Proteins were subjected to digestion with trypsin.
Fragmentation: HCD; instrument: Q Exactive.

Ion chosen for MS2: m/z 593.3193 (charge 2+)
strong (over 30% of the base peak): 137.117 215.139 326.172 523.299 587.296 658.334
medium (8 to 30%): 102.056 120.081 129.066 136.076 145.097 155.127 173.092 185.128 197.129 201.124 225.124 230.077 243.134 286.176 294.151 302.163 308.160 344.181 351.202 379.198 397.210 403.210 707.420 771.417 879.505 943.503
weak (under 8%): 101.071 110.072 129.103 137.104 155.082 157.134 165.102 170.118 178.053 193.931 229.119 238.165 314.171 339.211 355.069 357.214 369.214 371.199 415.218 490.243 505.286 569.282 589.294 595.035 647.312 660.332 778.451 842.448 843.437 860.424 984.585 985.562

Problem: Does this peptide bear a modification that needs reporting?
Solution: The answer is yes: oxidation on M10 and a heavy SILAC label on K11.

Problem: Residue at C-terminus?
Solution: K = lysine.

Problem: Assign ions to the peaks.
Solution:
- y(1)+ +K[Label:13C(6)15N(2)], 155.127
- y(2)+ +M[Oxidation], 302.163
- y(3)+ +T, 403.210
- y(4)+ +S, 490.243
- y(5)+ +P, 587.296
- y(5)++, 294.151
- y(6)+ +A, 658.334
- y(7)+ +L, 771.417
- y(8)+ +A, 842.448
- y(9)+ +T, 943.503
- b(2)+ +EI, 243.134
- b(3)+ +T, 344.181
- b(4)+ +A, 415.218
- y(1)-H2O+, 137.117
- y(2)-CH4SO+, 238.165
- y(3)-CH4SO+, 339.211
- y(5)-CH4SO+, 523.299
- y(5)-H2O+, 569.282
- y(7)-CH4SO+, 707.420
- y(8)-CH4SO+, 778.451
- y(9)-CH4SO+, 879.505
- b(2)-H2O+, 225.124
- b(3)-H2O+, 326.172
- b(4)-H2O+, 397.210
- a(1)+, 102.056
- a(2)+, 215.139
- int TA-CO, 145.097
- int TA-H2O, 155.082
- int AL-CO, 157.134
- int TA, 173.092
- int AL, 185.128
- int ITA, 286.176
- int TALA, 357.214
- int LAPS, 369.214

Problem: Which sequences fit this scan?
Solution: EITALAPSTM[Oxidation]K[Label:13C(6)15N(2)] (confident, 99%)

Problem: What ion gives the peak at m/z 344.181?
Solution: m/z 344.181 represents b(3)+, namely the first 3 residues (EIT), charge 1+.

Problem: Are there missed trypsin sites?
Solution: No missed cleavages.

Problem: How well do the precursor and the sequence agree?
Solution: By calculation the m/z is 593.3174, which means an error of +3.2 ppm.